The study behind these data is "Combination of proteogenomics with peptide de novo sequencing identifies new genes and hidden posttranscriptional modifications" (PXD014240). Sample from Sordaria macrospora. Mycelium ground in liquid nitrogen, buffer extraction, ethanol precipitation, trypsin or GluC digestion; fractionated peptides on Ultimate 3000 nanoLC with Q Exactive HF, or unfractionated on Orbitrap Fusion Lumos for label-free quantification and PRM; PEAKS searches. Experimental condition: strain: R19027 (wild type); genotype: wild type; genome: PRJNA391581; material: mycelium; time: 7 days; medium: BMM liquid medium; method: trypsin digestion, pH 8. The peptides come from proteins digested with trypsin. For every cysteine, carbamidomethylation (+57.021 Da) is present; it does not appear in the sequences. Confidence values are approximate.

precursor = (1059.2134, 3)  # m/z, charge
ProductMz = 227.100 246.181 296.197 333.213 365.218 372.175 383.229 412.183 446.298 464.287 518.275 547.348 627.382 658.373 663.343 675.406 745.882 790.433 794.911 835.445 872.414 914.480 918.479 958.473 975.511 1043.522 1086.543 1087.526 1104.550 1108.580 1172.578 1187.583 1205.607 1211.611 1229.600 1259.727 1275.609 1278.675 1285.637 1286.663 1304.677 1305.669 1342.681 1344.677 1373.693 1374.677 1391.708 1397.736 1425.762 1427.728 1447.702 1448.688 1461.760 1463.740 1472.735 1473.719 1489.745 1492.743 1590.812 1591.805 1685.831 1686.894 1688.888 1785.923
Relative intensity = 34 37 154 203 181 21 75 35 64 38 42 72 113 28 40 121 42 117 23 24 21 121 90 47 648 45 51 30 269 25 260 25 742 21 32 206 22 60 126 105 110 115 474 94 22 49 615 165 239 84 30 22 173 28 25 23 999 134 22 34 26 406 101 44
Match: TIM(ox)RPWIEELGFPVVSVTEGQDQTLSVK, 99%
Chemical formula: C142H227N35O45S; Calculated monoisotopic mass: 3174.6271 Da; Error: -2.7 ppm; Matched intensity: 81%; Cleavages seen: 20 of 27; Source protein: Leukotriene A-4 hydrolase homolog (SMACR_09169, A0A8S9A0X3); Measured neutral mass: 3174.618 Da; Order not shown by the fragments: T1-R4, P5-I7, P13-V14, V27-K28
Fragment assignments: 246.181 = y(2); 296.197 = internal-PVV; 333.213 = y(3); 372.175 = internal-IEE; 383.229 = internal-PVVS; 446.298 = y(4); 518.275 = b(4); 547.348 = y(5); 658.373 = y(6)-NH3; 663.343 = b(11)-NH3++; 675.406 = y(6); 745.882 = y(14)++; 790.433 = y(7); 835.445 = y(16)-NH3++; 914.480 = b(7); 918.479 = y(8); 958.473 = y(9)-NH3; 975.511 = y(9); 1043.522 = b(8); 1086.543 = y(10)-H2O; 1087.526 = y(10)-NH3; 1104.550 = y(10); 1108.580 = b(9)-CH4SO; 1172.578 = b(9); 1187.583 = y(11)-H2O; 1205.607 = y(11); 1285.637 = b(10); 1286.663 = y(12)-H2O; 1304.677 = y(12); 1305.669 = y(12) isotope; 1342.681 = b(11); 1373.693 = y(13)-H2O; 1374.677 = y(13)-NH3; 1391.708 = y(13); 1425.762 = b(12)-CH4SO; 1461.760 = a(12); 1472.735 = b(12)-NH3; 1473.719 = y(14)-NH3; 1489.745 = b(12); 1686.894 = y(16)